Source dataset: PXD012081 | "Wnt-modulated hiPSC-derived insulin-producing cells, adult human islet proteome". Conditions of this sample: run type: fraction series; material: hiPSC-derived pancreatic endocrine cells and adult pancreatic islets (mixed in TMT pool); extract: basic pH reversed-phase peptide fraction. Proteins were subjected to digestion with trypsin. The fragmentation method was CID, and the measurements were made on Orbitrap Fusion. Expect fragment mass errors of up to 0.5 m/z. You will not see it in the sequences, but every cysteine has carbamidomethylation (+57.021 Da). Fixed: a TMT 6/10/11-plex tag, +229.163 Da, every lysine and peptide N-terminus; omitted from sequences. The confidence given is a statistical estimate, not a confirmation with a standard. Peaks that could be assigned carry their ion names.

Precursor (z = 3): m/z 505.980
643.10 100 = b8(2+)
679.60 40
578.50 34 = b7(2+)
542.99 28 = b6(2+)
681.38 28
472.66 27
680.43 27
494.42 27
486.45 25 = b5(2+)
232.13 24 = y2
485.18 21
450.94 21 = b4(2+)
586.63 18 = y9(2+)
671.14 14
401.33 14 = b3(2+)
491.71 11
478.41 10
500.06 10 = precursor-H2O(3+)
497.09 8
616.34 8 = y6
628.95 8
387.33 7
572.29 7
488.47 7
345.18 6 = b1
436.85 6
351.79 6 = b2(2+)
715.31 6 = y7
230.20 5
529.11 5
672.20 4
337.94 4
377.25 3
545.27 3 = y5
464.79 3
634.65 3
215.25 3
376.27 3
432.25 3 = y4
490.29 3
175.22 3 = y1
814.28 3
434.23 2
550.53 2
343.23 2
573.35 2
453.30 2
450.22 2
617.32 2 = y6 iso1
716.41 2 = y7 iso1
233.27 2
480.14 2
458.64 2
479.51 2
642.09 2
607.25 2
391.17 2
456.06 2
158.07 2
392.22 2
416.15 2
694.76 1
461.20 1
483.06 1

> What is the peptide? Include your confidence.
DKVVALAEGR
Estimated confidence: confident
Competing matches: none in contention

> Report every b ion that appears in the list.
b1, b2, b3, b4, b5, b6, b7 and b8.

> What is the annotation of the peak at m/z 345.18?
You are looking at b1 at m/z 345.18, which corresponds to the first residue (D), charge 1+.

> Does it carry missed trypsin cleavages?
Missed cleavages: 1; C-terminal to K2.

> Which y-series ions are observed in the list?
y1, y2, y4, y5, y6, y7 and y9.